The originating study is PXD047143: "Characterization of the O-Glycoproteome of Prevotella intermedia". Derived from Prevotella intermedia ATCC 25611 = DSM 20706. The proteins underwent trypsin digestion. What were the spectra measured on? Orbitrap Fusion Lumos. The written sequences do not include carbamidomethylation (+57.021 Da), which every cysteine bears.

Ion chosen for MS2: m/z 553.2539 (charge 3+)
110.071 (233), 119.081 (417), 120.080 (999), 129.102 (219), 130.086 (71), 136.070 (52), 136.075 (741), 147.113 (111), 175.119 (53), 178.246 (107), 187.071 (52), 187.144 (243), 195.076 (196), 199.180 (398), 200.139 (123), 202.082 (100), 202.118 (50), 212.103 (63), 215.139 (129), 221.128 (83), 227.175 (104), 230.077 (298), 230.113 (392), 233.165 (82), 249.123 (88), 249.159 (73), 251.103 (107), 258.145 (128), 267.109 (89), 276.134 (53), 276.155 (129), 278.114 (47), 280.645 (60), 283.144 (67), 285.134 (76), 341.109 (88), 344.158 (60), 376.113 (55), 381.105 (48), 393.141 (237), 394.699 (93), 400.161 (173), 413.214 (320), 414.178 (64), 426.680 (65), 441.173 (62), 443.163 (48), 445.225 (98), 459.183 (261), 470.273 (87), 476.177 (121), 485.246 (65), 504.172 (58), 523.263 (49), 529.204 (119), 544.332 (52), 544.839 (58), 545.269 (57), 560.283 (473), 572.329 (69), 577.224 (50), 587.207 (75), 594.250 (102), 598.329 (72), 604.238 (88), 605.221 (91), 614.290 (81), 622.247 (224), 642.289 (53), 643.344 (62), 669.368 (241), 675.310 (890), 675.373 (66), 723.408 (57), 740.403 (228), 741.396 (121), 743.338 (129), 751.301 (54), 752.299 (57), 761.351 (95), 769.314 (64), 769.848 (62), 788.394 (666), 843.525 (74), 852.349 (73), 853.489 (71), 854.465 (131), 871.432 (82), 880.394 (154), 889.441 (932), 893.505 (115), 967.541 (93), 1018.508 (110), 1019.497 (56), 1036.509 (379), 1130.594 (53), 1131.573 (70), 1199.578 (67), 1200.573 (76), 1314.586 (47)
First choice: TQNDYFTLDFHEK, firm, 99%
Mods: none | Molecular formula: C75H104N18O25 | Cleavages seen: 11 of 12 | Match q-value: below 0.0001 | Measured neutral mass: 1656.740 Da
Fragment annotation: 147.11 y1, 276.16 y2, 413.21 y3, 560.28 y4, 280.65 y4^2+, 675.31 y5, 788.39 y6, 394.70 y6^2+, 889.44 y7, 445.23 y7^2+, 1036.51 y8, 1199.58 y9, 230.11 b2, 344.16 b3, 459.18 b4, 622.25 b5, 769.31 b6, 129.10 y1-H2O, 130.09 y1-NH3, 258.15 y2-H2O, 871.43 y7-H2O, 1018.51 y8-H2O, 769.85 y12-H2O^2+, 212.10 b2-H2O, 441.17 b4-H2O, 604.24 b5-H2O, 605.22 b5-NH3, 751.30 b6-H2O, 852.35 b7-H2O, 202.12 a2, 594.25 a5, 187.14 internal TL-CO, 202.08 internal ND-CO, 215.14 internal TL, 221.13 internal FT-CO, 230.08 internal ND, 249.12 internal FT, 267.11 internal HE, 285.13 internal FH, 393.14 internal NDY, 400.16 internal DFH, 414.18 internal FHE, 529.20 internal DFHE, 110.07 imm. H, 120.08 imm. F, 136.08 imm. Y, 1200.57 y9 13C
Probable second peptide in the scan: IIGEVKPTEIYNLAAQSHVK, 4+, precursor 553.31. Ions: 227.18 b2, 470.27 y4, 598.33 y5, 669.37 y6, 740.40 y7, 853.49 y8, 967.54 b9, 1130.59 y10